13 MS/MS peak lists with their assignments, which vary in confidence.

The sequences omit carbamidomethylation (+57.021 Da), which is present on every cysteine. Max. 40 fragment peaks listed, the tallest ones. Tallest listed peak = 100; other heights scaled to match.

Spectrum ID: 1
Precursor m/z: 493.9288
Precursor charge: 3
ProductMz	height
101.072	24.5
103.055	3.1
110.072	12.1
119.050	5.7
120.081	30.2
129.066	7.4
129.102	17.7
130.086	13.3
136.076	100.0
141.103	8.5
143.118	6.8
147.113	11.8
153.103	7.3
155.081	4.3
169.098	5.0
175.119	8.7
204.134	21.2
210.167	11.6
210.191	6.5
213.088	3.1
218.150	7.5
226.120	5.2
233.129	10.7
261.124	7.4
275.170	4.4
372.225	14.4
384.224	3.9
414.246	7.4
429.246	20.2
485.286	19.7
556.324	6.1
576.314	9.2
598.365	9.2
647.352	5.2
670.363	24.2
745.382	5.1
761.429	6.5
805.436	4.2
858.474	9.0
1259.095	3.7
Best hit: not identified

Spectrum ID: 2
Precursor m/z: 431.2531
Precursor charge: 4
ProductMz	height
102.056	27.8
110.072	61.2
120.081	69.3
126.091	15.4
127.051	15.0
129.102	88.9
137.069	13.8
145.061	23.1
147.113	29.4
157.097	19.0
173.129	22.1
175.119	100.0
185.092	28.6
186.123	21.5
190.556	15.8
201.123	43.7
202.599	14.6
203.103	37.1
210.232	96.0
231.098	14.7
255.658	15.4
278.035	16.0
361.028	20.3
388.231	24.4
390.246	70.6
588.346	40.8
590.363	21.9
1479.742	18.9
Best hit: KIIHIDIDPSSISKR
Confidence: low
Peak assignments: imm. H (110.07), y1+ (175.12), y3+ (390.25), y5+ (590.36)

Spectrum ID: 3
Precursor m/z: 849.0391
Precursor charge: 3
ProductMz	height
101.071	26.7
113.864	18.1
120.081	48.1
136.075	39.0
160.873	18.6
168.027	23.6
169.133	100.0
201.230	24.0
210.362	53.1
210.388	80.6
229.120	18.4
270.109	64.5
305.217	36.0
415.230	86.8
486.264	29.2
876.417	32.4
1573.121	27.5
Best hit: ENSSFEEDYSPGDLVEFNAPGGGK
Confidence: low
Peak assignments: imm. F (120.08), imm. Y (136.08), int. PGD (270.11), y5+ (415.23), y6+ (486.26), y9+ (876.42)

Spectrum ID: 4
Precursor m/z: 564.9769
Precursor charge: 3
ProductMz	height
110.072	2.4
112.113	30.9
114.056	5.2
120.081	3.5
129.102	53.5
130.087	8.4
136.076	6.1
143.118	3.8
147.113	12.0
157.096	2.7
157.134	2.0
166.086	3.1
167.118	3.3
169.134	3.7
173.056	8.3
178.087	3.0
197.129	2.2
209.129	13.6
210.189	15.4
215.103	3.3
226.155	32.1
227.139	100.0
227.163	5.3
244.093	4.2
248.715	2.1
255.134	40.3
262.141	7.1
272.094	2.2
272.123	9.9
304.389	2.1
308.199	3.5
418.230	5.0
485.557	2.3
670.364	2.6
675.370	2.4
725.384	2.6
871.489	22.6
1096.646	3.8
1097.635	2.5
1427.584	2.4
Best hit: not identified

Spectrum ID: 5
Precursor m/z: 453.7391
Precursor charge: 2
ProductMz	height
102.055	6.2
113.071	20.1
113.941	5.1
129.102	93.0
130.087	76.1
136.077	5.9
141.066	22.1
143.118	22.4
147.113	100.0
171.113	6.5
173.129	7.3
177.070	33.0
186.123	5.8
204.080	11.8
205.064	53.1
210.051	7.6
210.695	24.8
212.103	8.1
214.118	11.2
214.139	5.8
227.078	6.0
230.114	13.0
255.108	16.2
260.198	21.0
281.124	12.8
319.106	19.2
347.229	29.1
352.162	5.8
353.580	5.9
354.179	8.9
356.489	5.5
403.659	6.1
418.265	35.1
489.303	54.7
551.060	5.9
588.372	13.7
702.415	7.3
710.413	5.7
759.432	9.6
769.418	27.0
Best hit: unidentified

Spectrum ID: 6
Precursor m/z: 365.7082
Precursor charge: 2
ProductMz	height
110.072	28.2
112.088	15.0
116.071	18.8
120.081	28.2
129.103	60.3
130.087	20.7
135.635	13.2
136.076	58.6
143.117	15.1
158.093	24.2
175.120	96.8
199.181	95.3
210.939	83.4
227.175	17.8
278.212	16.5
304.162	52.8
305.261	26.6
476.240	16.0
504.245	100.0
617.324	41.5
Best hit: LLDAGNK
Confidence: low
Peak assignments: y1-H2O+ (129.10), y1-NH3+ (130.09), a2+ (199.18), b2+ (227.18), y5+ (504.25), y6+ (617.32)

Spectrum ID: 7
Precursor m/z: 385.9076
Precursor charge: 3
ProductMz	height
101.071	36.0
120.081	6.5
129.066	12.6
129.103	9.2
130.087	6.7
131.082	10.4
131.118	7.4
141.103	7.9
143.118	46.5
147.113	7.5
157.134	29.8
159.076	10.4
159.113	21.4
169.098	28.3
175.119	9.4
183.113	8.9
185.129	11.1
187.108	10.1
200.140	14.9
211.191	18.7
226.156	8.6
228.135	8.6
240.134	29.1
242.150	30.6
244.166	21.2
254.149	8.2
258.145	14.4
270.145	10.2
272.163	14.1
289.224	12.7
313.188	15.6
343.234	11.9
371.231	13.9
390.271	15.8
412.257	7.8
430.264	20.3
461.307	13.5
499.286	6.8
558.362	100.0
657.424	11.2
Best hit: KIEQGLILNK
Confidence: low
Peak assignments: imm. Q (101.07), y1-H2O+ (129.10), y1-NH3+ (130.09), y2++ (131.08), y1+ (147.11), y4++ (244.17), b5-NH3++ (270.15), a3+ (343.23), b3+ (371.23), b4+ (499.29), y6+ (657.42)

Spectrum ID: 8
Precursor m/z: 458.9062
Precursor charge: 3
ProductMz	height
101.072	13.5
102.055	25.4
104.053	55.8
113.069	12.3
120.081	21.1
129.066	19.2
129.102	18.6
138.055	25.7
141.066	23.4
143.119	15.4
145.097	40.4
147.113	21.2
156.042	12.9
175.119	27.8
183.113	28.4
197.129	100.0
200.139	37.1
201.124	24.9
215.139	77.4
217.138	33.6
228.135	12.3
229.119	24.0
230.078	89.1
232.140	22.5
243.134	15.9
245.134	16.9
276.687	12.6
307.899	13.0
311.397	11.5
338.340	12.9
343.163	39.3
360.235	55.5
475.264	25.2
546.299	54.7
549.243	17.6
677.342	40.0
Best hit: ELLDNIMADGRK
Confidence: fairly high
Peak assignments: a1+ (102.06), imm. M (104.05), y1-H2O+ (129.10), y1+ (147.11), a2+ (215.14), b2+ (243.13), int. LDN (343.16), y3+ (360.24), y4+ (475.26), y5+ (546.30), y6+ (677.34)

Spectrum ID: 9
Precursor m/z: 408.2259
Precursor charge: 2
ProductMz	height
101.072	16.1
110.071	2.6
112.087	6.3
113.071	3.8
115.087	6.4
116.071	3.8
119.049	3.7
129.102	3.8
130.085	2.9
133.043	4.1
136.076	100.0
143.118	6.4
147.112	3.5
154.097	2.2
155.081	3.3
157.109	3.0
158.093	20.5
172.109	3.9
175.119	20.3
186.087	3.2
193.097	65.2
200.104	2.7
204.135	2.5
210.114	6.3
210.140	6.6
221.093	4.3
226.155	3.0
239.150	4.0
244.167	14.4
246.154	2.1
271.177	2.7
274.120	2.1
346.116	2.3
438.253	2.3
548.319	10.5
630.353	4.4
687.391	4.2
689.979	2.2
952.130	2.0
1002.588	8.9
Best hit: unidentified

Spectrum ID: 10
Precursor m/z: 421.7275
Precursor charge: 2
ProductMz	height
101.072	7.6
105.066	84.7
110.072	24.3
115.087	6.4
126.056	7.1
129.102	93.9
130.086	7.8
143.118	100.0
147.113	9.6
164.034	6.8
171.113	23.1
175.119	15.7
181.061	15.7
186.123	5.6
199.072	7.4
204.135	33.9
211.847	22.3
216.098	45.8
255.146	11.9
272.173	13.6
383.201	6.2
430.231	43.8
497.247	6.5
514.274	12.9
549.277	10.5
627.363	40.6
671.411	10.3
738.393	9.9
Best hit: SQLNQPR
Confidence: fairly high
Peak assignments: imm. Q (101.07), y1+ (175.12), b2-NH3+ (199.07), b2+ (216.10), y2-NH3+ (255.15), y2+ (272.17), y3-NH3+ (383.20), y4-NH3+ (497.25), y4+ (514.27), y5+ (627.36), y6-NH3+ (738.39)

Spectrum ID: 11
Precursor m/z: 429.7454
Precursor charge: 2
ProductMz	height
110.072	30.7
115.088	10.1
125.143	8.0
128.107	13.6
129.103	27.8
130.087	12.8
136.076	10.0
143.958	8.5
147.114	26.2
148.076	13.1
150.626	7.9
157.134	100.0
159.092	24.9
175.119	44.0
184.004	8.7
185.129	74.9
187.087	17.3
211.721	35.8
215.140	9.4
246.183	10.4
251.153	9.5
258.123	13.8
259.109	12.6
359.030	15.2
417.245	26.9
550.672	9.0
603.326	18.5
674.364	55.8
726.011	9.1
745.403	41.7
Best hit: LAAWIER
Confidence: fairly high
Peak assignments: a2+ (157.13), imm. W (159.09), y1+ (175.12), b2+ (185.13), int. AW (258.12), y3+ (417.25), y4+ (603.33), y5+ (674.36), y6+ (745.40)

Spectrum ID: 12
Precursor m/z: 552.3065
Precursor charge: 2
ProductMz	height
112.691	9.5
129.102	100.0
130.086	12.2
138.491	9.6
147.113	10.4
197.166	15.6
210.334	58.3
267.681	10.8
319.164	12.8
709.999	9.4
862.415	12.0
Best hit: KISNLQTGDK
Confidence: fairly high
Peak assignments: y1-H2O+ (129.10), y1-NH3+ (130.09), y1+ (147.11), y3+ (319.16), y8+ (862.42)

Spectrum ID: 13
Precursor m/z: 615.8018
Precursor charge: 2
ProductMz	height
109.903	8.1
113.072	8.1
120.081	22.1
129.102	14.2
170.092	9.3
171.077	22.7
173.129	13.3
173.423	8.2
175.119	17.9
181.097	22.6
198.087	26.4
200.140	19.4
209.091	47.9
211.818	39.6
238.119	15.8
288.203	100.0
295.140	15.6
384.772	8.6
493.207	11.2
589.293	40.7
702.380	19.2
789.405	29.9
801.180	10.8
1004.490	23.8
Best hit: EPGGTSLGEDLR
Confidence: high
Peak assignments: y1+ (175.12), b2-H2O+ (209.09), y2+ (288.20), y5+ (589.29), y6+ (702.38), y7+ (789.41), y10+ (1004.49)

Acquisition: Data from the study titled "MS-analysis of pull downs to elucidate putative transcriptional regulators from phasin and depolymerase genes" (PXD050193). Organism(s): Cupriavidus necator H16. The protease used was trypsin. Instrument: Q Exactive HF. Note that fragments of known charge are reported as if singly charged.